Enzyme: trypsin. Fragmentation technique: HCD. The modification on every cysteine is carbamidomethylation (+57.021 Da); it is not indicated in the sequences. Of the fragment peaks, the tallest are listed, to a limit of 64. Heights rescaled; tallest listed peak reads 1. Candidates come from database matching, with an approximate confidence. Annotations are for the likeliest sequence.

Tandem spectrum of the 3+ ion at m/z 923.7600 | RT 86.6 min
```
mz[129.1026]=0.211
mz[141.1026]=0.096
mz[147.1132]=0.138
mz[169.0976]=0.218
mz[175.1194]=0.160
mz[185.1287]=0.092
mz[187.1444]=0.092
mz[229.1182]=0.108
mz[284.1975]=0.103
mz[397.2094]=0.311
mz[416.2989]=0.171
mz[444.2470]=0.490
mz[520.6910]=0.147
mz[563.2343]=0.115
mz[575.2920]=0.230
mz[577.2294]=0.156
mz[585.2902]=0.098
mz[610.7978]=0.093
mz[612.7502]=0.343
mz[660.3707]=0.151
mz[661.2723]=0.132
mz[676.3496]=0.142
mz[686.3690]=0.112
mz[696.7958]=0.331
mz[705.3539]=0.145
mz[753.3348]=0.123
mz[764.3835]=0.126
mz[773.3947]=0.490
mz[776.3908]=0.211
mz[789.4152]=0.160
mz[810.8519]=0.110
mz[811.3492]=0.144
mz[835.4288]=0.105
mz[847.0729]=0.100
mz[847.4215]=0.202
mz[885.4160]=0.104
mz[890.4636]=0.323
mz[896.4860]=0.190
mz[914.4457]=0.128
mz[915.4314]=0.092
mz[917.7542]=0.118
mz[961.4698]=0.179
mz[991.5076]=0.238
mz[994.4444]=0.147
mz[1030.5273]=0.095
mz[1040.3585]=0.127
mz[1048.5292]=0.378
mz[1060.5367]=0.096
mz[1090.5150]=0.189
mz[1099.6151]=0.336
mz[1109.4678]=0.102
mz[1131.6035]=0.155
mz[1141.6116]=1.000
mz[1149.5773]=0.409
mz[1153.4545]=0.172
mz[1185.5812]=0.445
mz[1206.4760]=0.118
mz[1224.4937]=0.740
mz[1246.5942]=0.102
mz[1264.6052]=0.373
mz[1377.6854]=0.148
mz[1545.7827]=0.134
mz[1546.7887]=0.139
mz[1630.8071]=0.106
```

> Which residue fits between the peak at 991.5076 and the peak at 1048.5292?
Observed difference: 57.0216. Matching residue: glycine (G). Residue mass: 57.0215.

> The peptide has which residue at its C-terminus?
Lysine, K.

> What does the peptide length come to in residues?
Residue count: 25.

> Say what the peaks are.
129.1026 [y1-H2O], 141.1026 [internal AP-CO], 147.1132 [y1], 169.0976 [internal AP], 185.1287 [internal LA], 229.1182 [internal DL], 397.2094 [internal DLAP], 416.2989 [y3], 520.6910 [b9^2+], 575.2920 [y10^2+], 577.2294 [b10^2+], 612.7502 [b11^2+], 660.3707 [y5], 661.2723 [b12^2+], 696.7958 [b13^2+], 753.3348 [b14^2+], 764.3835 [y14-H2O^2+], 773.3947 [y14^2+], 789.4152 [y6], 810.8519 [b15^2+], 811.3492 [b15^2+ iso1], 847.0729 [y23^3+], 885.4160 [y24^3+], 890.4636 [y7], 914.4457 [y17-NH3^2+], 917.7542 [parent-H2O^3+], 991.5076 [y8], 1030.5273 [y9-H2O], 1048.5292 [y9], 1149.5773 [y10], 1153.4545 [b10], 1206.4760 [b11-H2O], 1224.4937 [b11], 1246.5942 [y11-H2O], 1264.6052 [y11], 1377.6854 [y12], 1545.7827 [y14], 1546.7887 [y14 iso1]

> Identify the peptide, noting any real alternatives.
DN[Deamidated]GEFSHHDLAPALDTGTTEEDRLK (confidence 99%)